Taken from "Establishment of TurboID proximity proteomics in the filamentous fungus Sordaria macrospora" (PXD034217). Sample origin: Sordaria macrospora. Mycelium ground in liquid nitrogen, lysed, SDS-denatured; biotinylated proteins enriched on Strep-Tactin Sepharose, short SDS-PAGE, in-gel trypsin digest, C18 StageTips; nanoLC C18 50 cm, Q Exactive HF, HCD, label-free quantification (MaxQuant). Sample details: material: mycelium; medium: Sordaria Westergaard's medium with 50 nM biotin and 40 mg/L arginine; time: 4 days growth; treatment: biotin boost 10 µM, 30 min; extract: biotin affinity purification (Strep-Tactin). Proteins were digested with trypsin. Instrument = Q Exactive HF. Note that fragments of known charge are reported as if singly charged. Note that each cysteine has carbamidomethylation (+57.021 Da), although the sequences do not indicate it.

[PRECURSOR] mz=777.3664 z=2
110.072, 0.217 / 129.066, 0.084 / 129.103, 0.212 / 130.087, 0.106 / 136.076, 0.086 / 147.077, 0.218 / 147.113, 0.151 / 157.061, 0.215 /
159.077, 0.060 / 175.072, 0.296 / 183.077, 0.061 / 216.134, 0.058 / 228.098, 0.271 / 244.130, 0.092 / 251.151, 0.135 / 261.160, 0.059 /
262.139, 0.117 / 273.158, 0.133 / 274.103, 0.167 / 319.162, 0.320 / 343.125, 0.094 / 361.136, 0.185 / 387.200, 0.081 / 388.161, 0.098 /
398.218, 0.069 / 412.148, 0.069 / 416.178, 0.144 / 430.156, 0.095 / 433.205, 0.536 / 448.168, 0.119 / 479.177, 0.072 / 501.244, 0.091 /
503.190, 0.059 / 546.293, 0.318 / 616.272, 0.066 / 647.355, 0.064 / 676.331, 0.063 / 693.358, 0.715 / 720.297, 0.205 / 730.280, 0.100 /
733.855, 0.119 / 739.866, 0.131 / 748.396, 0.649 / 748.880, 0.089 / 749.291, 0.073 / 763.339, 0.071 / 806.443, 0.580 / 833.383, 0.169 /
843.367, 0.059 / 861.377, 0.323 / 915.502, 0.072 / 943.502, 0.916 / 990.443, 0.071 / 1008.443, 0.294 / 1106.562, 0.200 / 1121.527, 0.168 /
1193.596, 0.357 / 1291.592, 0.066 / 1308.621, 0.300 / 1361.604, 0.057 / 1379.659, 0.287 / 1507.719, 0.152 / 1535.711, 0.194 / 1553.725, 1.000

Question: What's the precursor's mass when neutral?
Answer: 1552.718 Da, obtained as 2 × (m/z − 1.00728).

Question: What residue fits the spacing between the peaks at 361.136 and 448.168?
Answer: The residue matching the gap of 87.032 is serine (S), residue mass 87.032.

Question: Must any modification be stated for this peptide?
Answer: Yes, it has formylation on S13.

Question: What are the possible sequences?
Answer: SSADSYHLFINGS[Formyl]K
Certainty: good, 90%

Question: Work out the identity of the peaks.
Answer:
- 110.072: H immonium
- 129.103: y1-H2O
- 130.087: y1-NH3
- 136.076: Y immonium
- 147.077: a2
- 147.113: y1
- 157.061: b2-H2O
- 159.077: internal-SA
- 175.072: b2
- 228.098: b3-H2O
- 244.130: y2-H2O
- 251.151: internal-HL
- 261.160: internal-LF
- 262.139: y2
- 274.103: internal-SAD
- 319.162: y3
- 343.125: b4-H2O
- 361.136: b4
- 388.161: internal-SYH
- 398.218: internal-HLF
- 416.178: y4-NH3
- 430.156: b5-H2O
- 433.205: y4
- 448.168: b5
- 501.244: internal-SYHL
- 503.190: internal-DSYH
- 546.293: y5
- 676.331: y6-NH3
- 693.358: y6
- 730.280: b7-H2O
- 733.855: y13²⁺
- 806.443: y7
- 833.383: a8
- 843.367: b8-H2O
- 861.377: b8
- 943.502: y8
- 1008.443: b9
- 1106.562: y9
- 1121.527: b10
- 1193.596: y10
- 1291.592: y11-NH3
- 1308.621: y11
- 1379.659: y12
- 1553.725: prec